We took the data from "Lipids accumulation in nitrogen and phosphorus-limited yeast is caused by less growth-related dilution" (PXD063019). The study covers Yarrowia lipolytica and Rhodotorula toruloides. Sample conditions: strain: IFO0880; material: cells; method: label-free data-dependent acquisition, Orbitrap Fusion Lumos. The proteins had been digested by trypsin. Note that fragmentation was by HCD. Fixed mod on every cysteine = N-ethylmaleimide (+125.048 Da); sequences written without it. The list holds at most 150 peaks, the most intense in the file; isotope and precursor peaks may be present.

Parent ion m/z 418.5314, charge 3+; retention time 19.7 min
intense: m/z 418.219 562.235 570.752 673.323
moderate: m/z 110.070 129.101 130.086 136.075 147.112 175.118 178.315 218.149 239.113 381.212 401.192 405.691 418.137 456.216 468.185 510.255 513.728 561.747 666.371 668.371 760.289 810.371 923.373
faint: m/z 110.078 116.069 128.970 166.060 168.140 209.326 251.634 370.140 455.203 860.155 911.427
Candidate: INDTHYEYAK (confidence 99%)
Theoretical neutral mass: 1252.5724 Da; Error: -0.0 ppm; Share of listed intensity explained: 54%; Bonds covered: 9 of 9; Stretches of unproven order: none
Peak labels:
- 147.112: y1+
- 218.149: y2+
- 381.212: y3+
- 510.255: y4+
- 673.323: y5+
- 810.371: y6+
- 405.691: y6++
- 911.427: y7+
- 456.216: y7++
- 513.728: y8++
- 570.752: y9++
- 129.101: y1-H2O+
- 130.086: y1-NH3+
- 561.747: y9-H2O++
- 562.235: y9-NH3++
- 239.113: internal TH
- 468.185: internal NDTH
- 110.070: immonium H
- 136.075: immonium Y